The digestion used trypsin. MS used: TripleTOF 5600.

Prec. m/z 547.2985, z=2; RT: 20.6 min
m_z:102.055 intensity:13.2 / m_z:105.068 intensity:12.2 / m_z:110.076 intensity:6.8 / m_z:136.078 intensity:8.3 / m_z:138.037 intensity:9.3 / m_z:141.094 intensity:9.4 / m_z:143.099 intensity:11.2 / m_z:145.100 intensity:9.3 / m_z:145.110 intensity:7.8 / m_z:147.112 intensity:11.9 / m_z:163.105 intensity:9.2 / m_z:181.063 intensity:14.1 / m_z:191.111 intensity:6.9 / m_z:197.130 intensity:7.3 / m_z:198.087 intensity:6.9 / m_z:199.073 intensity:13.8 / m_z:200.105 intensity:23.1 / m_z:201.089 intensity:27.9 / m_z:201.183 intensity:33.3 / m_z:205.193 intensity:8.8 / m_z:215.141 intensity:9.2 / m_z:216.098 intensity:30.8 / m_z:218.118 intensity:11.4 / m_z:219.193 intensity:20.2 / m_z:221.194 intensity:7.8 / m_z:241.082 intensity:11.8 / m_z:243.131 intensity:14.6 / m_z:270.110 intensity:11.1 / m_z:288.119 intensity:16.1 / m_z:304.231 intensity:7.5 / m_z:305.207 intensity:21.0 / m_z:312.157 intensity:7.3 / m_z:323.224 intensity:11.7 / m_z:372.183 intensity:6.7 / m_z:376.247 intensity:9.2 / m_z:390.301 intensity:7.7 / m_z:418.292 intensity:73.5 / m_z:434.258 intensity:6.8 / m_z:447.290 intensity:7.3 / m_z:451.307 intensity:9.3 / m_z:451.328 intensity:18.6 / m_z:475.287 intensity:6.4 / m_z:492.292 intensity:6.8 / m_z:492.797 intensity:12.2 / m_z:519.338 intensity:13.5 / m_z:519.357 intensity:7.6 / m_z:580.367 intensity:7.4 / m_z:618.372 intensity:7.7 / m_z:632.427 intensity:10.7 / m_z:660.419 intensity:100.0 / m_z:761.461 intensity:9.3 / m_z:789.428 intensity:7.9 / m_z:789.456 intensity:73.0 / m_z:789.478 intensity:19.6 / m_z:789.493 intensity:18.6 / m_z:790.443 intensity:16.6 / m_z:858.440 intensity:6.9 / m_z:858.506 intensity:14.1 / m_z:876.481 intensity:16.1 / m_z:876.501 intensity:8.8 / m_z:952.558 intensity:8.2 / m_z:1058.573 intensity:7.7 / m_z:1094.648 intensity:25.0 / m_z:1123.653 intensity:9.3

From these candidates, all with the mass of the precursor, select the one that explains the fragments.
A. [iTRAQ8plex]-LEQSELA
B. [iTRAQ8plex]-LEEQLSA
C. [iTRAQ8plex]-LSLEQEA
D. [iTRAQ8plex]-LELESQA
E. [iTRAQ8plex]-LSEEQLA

Choice D, [iTRAQ8plex]-LELESQA.

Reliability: strong, 85%
Peak annotations: {"102.055": "imm. E", "201.089": "y2-NH3", "218.118": "y2", "288.119": "y3-NH3", "390.301": "a1", "418.292": "b1", "519.338": "a2", "632.427": "a3", "660.419": "b3", "761.461": "a4", "789.456": "b4", "876.501": "b5"}